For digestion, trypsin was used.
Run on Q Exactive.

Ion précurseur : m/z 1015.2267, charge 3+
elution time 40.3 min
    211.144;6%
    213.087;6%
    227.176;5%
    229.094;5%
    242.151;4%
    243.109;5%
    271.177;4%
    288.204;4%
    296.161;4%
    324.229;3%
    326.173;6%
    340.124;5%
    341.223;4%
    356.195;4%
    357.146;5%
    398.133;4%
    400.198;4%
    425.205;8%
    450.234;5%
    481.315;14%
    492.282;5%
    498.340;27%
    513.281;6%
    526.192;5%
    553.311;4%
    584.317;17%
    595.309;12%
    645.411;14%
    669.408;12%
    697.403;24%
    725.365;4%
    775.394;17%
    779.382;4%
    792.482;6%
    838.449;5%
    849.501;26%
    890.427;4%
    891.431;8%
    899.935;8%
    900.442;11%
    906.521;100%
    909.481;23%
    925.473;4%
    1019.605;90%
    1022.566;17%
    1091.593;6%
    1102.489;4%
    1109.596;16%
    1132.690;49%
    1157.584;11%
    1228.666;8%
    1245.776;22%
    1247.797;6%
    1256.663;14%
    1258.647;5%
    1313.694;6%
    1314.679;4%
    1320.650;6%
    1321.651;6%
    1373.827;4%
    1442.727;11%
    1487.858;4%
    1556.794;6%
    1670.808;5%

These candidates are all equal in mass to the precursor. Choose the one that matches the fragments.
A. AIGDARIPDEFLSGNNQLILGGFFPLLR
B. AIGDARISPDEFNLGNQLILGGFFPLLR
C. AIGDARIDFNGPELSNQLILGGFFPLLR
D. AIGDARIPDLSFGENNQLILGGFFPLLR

AIGDARIPDLSFGENNQLILGGFFPLLR, candidate D. The number of matched b and y ions is 19 for A, 17 for B, 17 for C and 21 for D.

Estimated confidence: 90%
Ions assigned:
mz,ion
211.14,int(IP)
213.09,int(PD)
227.18,int(LI)
229.09,int(NN)
242.15,b3
243.11,int(NQ)
271.18,y2-NH3
288.20,y2
324.23,int(PLL)
326.17,int(IPD)
356.20,int(NQL)
400.20,int(GDAR)
481.32,y4-NH3
498.34,y4
584.32,b6
645.41,y5
669.41,a7
697.40,b7
792.48,y6
849.50,y7
891.43,b17-NH3++
899.94,b17++
900.44,b17++ isotope
906.52,y8
909.48,b9
1019.61,y9
1022.57,b10
1091.59,b11-H2O
1109.60,b11
1132.69,y10
1228.67,a12
1245.78,y11
1256.66,b12
1313.69,b13
1373.83,y12
1442.73,b14
1670.81,b16